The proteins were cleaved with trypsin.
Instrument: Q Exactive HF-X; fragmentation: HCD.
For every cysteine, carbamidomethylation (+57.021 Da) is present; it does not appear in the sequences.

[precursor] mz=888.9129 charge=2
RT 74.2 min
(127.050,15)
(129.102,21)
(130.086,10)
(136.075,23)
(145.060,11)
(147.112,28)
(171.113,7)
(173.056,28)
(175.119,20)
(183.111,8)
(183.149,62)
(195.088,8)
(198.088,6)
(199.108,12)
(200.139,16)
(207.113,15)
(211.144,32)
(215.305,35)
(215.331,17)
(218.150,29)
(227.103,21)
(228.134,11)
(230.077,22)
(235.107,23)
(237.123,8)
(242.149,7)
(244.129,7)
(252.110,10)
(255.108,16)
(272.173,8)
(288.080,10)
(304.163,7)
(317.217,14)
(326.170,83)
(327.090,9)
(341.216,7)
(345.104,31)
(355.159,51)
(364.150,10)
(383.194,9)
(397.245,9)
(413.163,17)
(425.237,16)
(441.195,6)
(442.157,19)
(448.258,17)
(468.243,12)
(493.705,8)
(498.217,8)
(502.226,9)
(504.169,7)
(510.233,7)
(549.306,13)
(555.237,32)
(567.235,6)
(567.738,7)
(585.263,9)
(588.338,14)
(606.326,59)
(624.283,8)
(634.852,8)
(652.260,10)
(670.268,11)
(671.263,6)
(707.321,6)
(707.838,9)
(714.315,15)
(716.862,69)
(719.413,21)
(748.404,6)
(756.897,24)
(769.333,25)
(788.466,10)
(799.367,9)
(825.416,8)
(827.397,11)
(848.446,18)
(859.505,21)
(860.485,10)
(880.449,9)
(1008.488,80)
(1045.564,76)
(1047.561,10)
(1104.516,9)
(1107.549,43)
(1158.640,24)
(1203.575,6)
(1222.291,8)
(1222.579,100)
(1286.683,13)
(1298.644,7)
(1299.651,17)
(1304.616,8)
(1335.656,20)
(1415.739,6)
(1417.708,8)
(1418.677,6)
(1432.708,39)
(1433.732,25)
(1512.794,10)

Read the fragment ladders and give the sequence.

The precursor's neutral mass is 1775.811 Da, given m/z 888.9129 and charge 2+.

y ions, from the C-terminus, starting at water plus a proton (19.018):
y1 147.112: +128.094 = K
y2 218.150: +71.038 = A
y3 317.217: +99.067 = V
y4 448.258: +131.041 = M
y5 549.306: +101.048 = T
y6 606.326: +57.020 = G
y7 719.413: +113.087 = L/I
y8 848.446: +129.033 = E
y9 1008.488: +160.042 = C(+57.02)
y10 1107.549: +99.061 = V
y11 1222.579: +115.030 = D
y12 1335.656: +113.077 = L/I
y13 1432.708: +97.052 = P
From the last y ion to the intact peptide (MH+): 344.11 = residues left unassigned

b series read N-terminus first; origin at a proton (1.007):
b2 173.056: +172.049 = possibly D + G
b3 230.077: +57.021 = G
b4 345.104: +115.027 = D
b5 442.157: +97.053 = P
b6 555.237: +113.080 = L/I
b7 670.268: +115.031 = D
b8 769.333: +99.065 = V

Combined: <gap 172.049>GDPLDVCELGTMVAK. These steps give only the mass of each gap. L stands for leucine or isoleucine, which have the same mass.

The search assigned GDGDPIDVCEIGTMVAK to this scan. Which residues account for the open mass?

Gap 172.049 -> GD (172.048)
Its calculated mass is 1775.807 Da, and the precursor gives 1775.811.

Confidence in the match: confident
Fragment ions:
147.112,y1
218.150,y2
317.217,y3
448.258,y4
549.306,y5
606.326,y6
719.413,y7
848.446,y8
1008.488,y9
1107.549,y10
1222.579,y11
1335.656,y12
1432.708,y13
716.862,y13++
173.056,b2
230.077,b3
345.104,b4
442.157,b5
555.237,b6
670.268,b7
769.333,b8
129.102,y1-H2O
130.086,y1-NH3
200.139,y2-H2O
327.090,b4-H2O
652.260,b7-H2O
145.060,a2
171.113,internal-IG
183.149,internal-PI-CO
211.144,internal-PI
288.080,internal-DGD
326.170,internal-DPI
383.194,internal-GDPI
425.237,internal-PIDV
441.195,internal-DPID
714.315,internal-PIDVCE
Likely also present: YTPEQIGEATVTALQR, 2+, precursor 888.96. Ions: y1 175.119, y7 788.466, y10 1045.564, y11 1158.640, y13 1415.739, y14 1512.794